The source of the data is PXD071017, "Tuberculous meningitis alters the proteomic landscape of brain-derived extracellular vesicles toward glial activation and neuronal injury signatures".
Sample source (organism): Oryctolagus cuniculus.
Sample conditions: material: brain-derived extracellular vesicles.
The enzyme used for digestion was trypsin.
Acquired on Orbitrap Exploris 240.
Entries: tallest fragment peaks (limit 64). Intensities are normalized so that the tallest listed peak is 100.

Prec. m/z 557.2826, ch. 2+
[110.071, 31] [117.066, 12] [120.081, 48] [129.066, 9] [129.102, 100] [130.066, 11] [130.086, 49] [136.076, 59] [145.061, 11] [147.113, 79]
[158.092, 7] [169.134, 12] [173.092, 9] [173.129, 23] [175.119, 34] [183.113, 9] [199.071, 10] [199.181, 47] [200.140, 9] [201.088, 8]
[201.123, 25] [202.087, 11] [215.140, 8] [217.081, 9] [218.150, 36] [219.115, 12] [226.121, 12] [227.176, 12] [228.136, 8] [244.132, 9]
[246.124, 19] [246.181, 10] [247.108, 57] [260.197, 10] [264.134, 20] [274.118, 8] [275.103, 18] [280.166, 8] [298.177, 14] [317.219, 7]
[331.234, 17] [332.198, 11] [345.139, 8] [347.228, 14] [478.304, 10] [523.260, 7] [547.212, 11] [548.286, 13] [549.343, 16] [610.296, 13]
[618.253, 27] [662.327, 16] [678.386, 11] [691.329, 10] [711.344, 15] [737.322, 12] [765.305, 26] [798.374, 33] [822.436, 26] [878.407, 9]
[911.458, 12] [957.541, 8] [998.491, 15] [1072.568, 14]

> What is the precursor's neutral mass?
The calculation (m/z − 1.00728) × 2 returns 1112.551 Da.

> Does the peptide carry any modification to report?
No, there is none to report.

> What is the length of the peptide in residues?
10 residues long.

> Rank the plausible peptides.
{"QYGSEAFLAK": 0.99}

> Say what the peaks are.
147.11 → y1
218.15 → y2
331.23 → y3
478.30 → y4
549.34 → y5
678.39 → y6
822.44 → y8
129.10 → y1-H2O
130.09 → y1-NH3
200.14 → y2-H2O
201.12 → y2-NH3
274.12 → b2-H2O
275.10 → b2-NH3
547.21 → b5-H2O
618.25 → b6-H2O
878.41 → b8-H2O
264.13 → a2
117.07 → internal-GS-CO
145.06 → internal-GS
173.09 → internal-EA-CO
199.07 → internal-SE-H2O
201.09 → internal-EA
217.08 → internal-SE
219.12 → internal-AF
332.20 → internal-AFL
345.14 → internal-GSEA
120.08 → Imm-F
136.08 → Imm-Y

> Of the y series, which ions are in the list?
y1, y2, y3, y4, y5, y6 and y8.

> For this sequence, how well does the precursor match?
The deviation from the calculated m/z of 557.2824 is +0.4 ppm.

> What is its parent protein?
T-complex protein 1 subunit theta (CCT8, G1SHZ8), residues 172 to 181.

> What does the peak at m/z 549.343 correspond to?
m/z 549.343 = y5; the last 5 residues (AFLAK), charge 1+.